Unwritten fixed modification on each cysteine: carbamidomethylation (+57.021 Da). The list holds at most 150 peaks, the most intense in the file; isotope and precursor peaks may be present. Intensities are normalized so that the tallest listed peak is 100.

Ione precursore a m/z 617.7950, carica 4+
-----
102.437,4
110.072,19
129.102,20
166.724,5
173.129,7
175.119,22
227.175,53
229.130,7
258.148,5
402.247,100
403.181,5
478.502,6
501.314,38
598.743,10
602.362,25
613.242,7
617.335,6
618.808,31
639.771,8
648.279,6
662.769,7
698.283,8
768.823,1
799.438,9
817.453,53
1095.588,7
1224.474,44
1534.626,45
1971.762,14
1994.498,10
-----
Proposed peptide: KDTDCN[+0.9840]GHGTHVAGTVGGTTVGVAR
Confidence in the match: 90%
Calculated mass: 2467.1510 Da | Error: -0.0 ppm | Matched intensity: 62% | Backbone bonds with an ion: 6 of 24 | Organism: Acanthamoeba castellanii | Order not shown by the fragments: K1-H11, V12-V16, G17-T19, G22-A24
Fragment assignments: y4 = 402.247 | y9 = 817.453 | b15-H2O = 1534.626 | b11 = 1224.474 | y5 = 501.314 | y6 = 602.362 | y1 = 175.119 | immonium H = 110.072 | y9-H2O = 799.438 | y2-NH3 = 229.130

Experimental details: The sample was obtained from Acanthamoeba castellanii str. Neff. Experimental condition: strain: Neff; material: purified mature cyst walls. Enzyme: trypsin.